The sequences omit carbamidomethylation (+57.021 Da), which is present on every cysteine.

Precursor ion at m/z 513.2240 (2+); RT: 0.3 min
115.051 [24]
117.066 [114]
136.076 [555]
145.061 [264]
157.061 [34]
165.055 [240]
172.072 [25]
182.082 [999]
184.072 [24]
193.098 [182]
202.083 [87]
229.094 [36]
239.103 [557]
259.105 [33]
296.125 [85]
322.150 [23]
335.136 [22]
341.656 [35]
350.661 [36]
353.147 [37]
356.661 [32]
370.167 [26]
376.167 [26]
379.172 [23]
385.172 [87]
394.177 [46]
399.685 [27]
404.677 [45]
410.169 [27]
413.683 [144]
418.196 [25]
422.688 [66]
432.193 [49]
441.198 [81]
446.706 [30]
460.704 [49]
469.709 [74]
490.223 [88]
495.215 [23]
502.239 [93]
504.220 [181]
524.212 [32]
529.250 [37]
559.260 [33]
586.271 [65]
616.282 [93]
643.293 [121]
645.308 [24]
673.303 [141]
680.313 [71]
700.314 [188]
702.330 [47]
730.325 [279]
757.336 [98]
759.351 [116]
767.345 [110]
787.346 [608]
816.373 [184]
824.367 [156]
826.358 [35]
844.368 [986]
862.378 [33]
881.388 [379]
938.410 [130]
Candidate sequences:
1. SGGGSRGGGGGGY 0.99
PTMs: none
Chemical formula: C39H60N16O17
Theoretical neutral mass: 1024.4322 Da
Share of listed intensity explained: 84%
Bonds covered: 12 of 12
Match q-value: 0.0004
From protein: Keratin, type II cytoskeletal 1 (KRT1, P04264)
Position in protein: 513-525
Specificity: one end was not made by the enzyme
Annotation: y1 at 182.082, y2 at 239.103, y3 at 296.125, y4 at 353.147, y5 at 410.169, y7 at 524.212, y8 at 680.313, y9 at 767.345, y10 at 824.367, y11 at 881.388, y11²⁺ at 441.198, y12 at 938.410, y12²⁺ at 469.709, b2 at 145.061, b3 at 202.083, b4 at 259.105, b6 at 502.239, b7 at 559.260, b8 at 616.282, b9 at 673.303, b10 at 730.325, b11 at 787.346, b11²⁺ at 394.177, b12 at 844.368, b12²⁺ at 422.688, y4-H2O at 335.136, y11-H2O²⁺ at 432.193, y12-H2O²⁺ at 460.704, b3-H2O at 184.072, b10-H2O²⁺ at 356.661, b11-H2O²⁺ at 385.172, b12-H2O at 826.358, b12-H2O²⁺ at 413.683, a2 at 117.066, a9 at 645.308, a10 at 702.330, a11 at 759.351, a12 at 816.373, precursor-H2O²⁺ at 504.220, GG internal at 115.051, GGG internal at 172.072, GGGG internal at 229.094, imm. Y at 136.076

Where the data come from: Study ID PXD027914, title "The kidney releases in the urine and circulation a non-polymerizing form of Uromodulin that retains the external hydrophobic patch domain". Sample: Homo sapiens. Conditions of this sample: method: Orbitrap Fusion Lumos, chymotrypsin digest, EThcD. Enzyme: chymotrypsin. Fragmentation = HCD.